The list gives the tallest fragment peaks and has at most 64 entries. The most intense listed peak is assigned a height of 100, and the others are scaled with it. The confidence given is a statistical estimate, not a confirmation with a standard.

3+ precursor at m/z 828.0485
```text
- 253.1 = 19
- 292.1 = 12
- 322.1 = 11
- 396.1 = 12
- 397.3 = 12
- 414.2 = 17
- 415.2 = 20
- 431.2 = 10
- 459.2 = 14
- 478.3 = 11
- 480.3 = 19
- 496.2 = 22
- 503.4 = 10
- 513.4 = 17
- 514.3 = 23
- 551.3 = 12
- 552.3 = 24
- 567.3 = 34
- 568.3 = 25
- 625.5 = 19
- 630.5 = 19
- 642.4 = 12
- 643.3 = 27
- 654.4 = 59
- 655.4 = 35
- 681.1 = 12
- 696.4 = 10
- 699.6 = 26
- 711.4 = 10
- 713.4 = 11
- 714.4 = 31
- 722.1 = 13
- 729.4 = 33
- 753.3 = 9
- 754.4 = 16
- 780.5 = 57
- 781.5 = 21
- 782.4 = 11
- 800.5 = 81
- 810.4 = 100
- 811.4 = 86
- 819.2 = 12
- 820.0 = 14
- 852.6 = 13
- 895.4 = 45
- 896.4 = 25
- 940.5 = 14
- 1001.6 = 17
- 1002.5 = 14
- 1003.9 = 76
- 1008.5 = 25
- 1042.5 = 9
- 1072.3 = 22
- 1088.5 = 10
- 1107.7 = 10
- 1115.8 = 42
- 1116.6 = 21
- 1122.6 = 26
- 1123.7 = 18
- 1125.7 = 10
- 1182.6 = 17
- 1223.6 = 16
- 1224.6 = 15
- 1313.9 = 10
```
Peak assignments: y2 322.1 | y4 480.3 | y5 551.3 | y7 780.5 | y8 895.4 | y9 1008.5 | y10 1122.6 | y11^2 630.5 | y17^2 1003.9 | y19^2 1115.8 | b2 253.1 | b10 1223.6 | b11^2 681.1 | b4-H2O 459.2 | b9-H2O 1042.5 | y18^2 or b19-H2O^2 1072.3 | y7 isotope 781.5 | y8 isotope 896.4 | y10 isotope 1123.7 | b10 isotope 1224.6
Putative peptide: HDSHPAQWTYHNIDTQAASFR
Estimated probability: 99%
Molecular formula: C109H152N34O34 | Share of listed intensity explained: 33% | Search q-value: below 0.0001 | Protein match: Leucine--tRNA ligase (leuS, U1EW46) | Residues: 100-120 | Taxon: Cutibacterium granulosum | Precursor neutral mass: 2481.124 Da | Residues the ladder does not order: H1-D2, S3-H4, P5-Y10, T15-Q16, A18-S19, F20-R21

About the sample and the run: Taxon: Cutibacterium granulosum DSM 20700. Peptides were produced with trypsin as the protease. The instrument was Orbitrap Fusion Lumos, and the fragmentation method was CID. Fragment tolerance: 0.5 m/z.